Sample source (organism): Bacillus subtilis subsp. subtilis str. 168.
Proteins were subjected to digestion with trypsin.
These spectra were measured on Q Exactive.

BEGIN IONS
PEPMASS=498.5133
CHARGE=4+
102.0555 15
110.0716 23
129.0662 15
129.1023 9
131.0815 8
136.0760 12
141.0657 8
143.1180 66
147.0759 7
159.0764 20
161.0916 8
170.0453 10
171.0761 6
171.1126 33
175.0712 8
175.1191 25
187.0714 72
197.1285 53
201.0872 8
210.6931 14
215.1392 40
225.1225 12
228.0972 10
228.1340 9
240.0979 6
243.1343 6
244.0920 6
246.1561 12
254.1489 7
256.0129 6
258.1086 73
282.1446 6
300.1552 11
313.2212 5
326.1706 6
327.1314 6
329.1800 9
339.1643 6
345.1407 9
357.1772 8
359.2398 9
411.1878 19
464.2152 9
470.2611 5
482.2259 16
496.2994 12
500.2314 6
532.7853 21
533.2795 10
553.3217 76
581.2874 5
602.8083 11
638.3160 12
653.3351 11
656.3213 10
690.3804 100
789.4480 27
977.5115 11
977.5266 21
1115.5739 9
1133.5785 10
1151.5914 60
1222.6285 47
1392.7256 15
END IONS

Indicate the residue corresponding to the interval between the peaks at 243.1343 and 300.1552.
The step is 57.0209; glycine (G) has residue mass 57.0215 and matches it.

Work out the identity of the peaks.
mz,ion
175.1191,y1
246.1561,y2
359.2398,y3
496.2994,y4
553.3217,y5
690.3804,y6
789.4480,y7
977.5266,y9
532.7853,y10(2+)
1151.5914,y11
1222.6285,y12
1392.7256,y14
243.1343,b2
300.1552,b3
500.2314,b5
656.3213,b7
1133.5785,y11-18
602.8083,y12-18(2+)
225.1225,b2-18
282.1446,b3-18
411.1878,b4-18
482.2259,b5-18
581.2874,b6-18
638.3160,b7-18
102.0555,a1
215.1392,a2
131.0815,AS-28 internal
141.0657,AS-18 internal
143.1180,IG-28 internal
147.0759,SS-28 internal
159.0764,AS internal
171.1126,IG internal
175.0712,SS internal
187.0714,GE internal
201.0872,EA internal
228.1340,AVG internal
240.0979,GEA-18 internal
258.1086,GEA internal
329.1800,GLAS internal
357.1772,GEAV internal
110.0716,immonium H

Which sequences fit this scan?
EIGEAVGLASSSTVHGHLAR
Confidence in the match: 0.99

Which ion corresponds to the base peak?
The ion at m/z 690.3804 is y6, corresponding to the last 6 residues (HGHLAR), charge 1+.

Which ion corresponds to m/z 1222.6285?
At m/z 1222.6285 the ion is y12, which denotes the last 12 residues (ASSSTVHGHLAR), charge 1+.